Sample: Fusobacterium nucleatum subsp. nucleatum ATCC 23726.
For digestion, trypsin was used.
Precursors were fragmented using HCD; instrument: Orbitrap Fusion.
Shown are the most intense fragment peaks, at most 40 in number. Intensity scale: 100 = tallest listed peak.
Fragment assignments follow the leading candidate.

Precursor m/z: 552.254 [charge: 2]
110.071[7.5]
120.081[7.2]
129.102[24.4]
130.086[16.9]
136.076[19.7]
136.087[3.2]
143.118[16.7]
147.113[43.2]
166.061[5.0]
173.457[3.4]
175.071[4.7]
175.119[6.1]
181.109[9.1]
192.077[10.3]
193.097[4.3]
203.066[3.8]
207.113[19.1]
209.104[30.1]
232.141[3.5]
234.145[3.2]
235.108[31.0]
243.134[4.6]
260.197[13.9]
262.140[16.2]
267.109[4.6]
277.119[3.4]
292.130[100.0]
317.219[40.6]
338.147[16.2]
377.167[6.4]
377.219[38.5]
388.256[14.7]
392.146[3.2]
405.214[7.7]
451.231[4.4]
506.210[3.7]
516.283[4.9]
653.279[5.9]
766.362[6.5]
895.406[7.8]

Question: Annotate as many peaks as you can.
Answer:
110.07: imm. H
120.08: imm. F
129.10: y1-18
130.09: y1-17
147.11: y1
181.11: a2
209.10: b2
262.14: y2
338.15: b3
377.17: y3
392.15: FED internal
451.23: b4
506.21: y4
653.28: y5
766.36: y6
895.41: y7

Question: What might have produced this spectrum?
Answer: AHELFEDDK (99%)

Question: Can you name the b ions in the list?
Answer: b2, b3 and b4.